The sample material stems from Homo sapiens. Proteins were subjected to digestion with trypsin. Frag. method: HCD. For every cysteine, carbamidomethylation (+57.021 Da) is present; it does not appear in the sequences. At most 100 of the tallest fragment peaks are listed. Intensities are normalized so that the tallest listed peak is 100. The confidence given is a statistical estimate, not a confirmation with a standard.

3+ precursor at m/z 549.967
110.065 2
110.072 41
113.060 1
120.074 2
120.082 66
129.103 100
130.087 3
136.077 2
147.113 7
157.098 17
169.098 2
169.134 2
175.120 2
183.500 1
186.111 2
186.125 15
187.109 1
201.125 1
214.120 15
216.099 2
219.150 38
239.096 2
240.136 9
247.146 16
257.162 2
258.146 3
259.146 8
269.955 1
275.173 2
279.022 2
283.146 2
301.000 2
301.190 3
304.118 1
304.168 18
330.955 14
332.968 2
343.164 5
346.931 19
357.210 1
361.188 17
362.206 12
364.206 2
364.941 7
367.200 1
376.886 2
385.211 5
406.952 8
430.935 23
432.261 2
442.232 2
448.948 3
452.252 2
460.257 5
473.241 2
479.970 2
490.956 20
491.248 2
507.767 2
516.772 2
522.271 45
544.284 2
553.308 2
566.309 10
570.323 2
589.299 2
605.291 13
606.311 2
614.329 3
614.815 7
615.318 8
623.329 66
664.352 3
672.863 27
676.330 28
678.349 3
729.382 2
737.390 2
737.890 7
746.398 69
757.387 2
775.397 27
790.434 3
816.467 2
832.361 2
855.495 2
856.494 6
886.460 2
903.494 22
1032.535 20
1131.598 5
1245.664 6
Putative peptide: GVFVNVEKVANESQK (confident)
Calculated mass: 1646.8628 Da
Share of listed intensity explained: 71%
Bonds covered: 13 of 14
Measured neutral mass: 1646.879 Da
Order not fixed by the main ion series: G1-V2
Peak annotations: imm. F 120.08; a2 129.10; y1-NH3 130.09; y1 147.11; b2 157.10; internal VN-CO 186.13; internal VN 214.12; internal SQ 216.10; internal VF-CO 219.15; internal VF 247.15; y2-H2O 257.16; y2-NH3 258.15; y2 275.17; b3 304.17; internal NVE 343.16; internal FVN 361.19; y3 362.21; internal VNVE 442.23; y8++ 452.25; internal VFVN 460.26; y4-H2O 473.24; y4 491.25; y9-H2O++ 507.77; y9++ 516.77; p-NH3+++ 544.28; y10++ 566.31; b11-H2O++ 570.32; y5 605.29; y11-H2O++ 614.33; y11-NH3++ 614.82; y11-NH3++ isotope 615.32; y11++ 623.33; y12-NH3++ 664.35; y12++ 672.86; y6 676.33; b13-H2O++ 678.35; y13-H2O++ 737.39; y13-NH3++ 737.89; y13++ 746.40; y7-H2O 757.39; y7 775.40; y8-NH3 886.46; y8 903.49; y9 1032.54; y10 1131.60